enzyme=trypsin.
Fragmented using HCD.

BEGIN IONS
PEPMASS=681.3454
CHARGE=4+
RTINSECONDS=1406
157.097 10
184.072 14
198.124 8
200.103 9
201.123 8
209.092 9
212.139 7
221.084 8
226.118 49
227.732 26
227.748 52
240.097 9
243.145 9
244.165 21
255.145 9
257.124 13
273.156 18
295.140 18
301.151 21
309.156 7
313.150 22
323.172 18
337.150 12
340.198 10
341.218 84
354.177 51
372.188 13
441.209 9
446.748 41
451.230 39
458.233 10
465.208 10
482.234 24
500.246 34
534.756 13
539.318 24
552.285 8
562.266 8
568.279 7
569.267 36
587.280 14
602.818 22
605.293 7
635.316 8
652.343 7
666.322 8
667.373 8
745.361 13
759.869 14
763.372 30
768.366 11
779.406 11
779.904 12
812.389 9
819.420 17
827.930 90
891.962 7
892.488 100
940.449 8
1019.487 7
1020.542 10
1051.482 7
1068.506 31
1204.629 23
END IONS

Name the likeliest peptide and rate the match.
GSGVAQSPQQQPPQQPSQPQQPTPPK, probability 99%

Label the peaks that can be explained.
y2 (244.165), y3 (341.218), y5 (539.318), y6 (667.373), y8 (892.488), y8++ (446.748), y9 (1020.542), y11 (1204.629), y11++ (602.818), y14++ (779.406), y15++ (827.930), y16++ (891.962), b4 (301.151), b5 (372.188), b6 (500.246), b7 (587.280), b9 (812.389), b10 (940.449), b11 (1068.506), y15-NH3++ (819.420), b3-H2O (184.072), b5-H2O (354.177), b6-H2O (482.234), b7-H2O (569.267), b8-H2O (666.322), b11-NH3 (1051.482), a4 (273.156), internal GV (157.097), internal PQ-CO (198.124), internal AQ (200.103), internal PQ (226.118), internal QQ (257.124), internal QSP-H2O (295.140), internal QSP (313.150), internal QPP (323.172), internal QSPQ (441.209), internal QQPP (451.230), internal PPQQPS (635.316), y14++ M+1 (779.904)

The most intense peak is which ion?
Ion: y8. m/z: 892.488. Corresponds to the last 8 residues (PQQPTPPK), charge 1+.

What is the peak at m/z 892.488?
Assignment for m/z 892.488: y8, i.e. the last 8 residues (PQQPTPPK), charge 1+.

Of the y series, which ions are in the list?
y2, y3, y5, y6, y8, y9, y11, y14, y15 and y16.